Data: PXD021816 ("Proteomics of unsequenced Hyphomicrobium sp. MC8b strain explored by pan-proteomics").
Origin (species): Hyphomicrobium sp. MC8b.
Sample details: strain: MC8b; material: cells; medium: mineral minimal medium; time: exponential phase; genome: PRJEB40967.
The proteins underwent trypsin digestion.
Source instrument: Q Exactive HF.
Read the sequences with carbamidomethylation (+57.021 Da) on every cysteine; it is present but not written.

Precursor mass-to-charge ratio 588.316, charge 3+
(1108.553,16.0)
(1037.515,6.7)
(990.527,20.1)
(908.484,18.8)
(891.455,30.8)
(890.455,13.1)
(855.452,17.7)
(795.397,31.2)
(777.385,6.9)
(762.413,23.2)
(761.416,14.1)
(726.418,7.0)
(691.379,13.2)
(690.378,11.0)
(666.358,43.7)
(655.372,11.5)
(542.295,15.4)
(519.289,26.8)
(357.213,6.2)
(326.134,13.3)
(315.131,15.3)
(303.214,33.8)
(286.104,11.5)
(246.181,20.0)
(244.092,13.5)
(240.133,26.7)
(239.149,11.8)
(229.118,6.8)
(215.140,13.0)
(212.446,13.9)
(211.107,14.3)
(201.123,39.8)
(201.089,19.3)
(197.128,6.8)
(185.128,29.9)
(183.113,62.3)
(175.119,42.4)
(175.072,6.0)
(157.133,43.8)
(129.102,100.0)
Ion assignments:
y1 175.119
y2 303.214
int. DQA 315.131
y4 519.289
b5 542.295
b6 655.372
y5 666.358
b7 726.418
y6-H2O 777.385
y6 795.397
b8 855.452
y7-NH3 891.455
y7 908.484
y8 1037.515
y9 1108.553
Peptide: KVDQALAELEFSEKR, probability 0.99
Modified residues: none | Elemental formula: C77H127N21O26 | Share of listed intensity explained: 37% | Cleavages seen: 9 of 14